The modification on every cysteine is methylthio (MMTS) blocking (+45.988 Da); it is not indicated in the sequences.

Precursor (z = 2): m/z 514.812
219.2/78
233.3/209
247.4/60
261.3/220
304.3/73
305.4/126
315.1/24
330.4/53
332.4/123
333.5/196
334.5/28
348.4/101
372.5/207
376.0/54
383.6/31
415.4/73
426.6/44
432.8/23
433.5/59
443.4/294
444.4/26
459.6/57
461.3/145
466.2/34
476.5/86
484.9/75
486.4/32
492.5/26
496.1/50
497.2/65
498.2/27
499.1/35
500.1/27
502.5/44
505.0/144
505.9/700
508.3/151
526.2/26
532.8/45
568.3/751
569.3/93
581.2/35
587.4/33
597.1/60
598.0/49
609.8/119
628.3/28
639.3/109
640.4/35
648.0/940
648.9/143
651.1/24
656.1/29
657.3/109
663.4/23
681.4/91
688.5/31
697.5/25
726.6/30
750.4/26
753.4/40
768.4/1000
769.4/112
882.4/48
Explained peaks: y5 (568.3) | y6 +L (681.4) | y7 +S (768.4) | b2 +FL (261.3) | b4 +SL (461.3) | b6 +PV (657.3) | b8 +PQ (882.4) | y6-H2O (663.4) | y7-H2O (750.4) | b6-H2O (639.3) | a2 (233.3) | precursor-H2O++ (505.9) | y5 13C (569.3) | b6-H2O 13C (640.4) | y7 13C (769.4)
First choice: FLSLPVPQK [99%]
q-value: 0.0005
Protein: C-type lectin domain-containing protein (BEMITA_LOCUS260, A0A9P0EVJ3)
Species: Bemisia tabaci

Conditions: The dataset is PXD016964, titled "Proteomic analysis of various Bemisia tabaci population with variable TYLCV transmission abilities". This one is from Bemisia tabaci. Sample details: material: whole adult insects; medium: cotton seedlings. Enzyme: trypsin. Source instrument: LTQ Orbitrap Velos. Expect fragment mass errors of up to 0.5 m/z.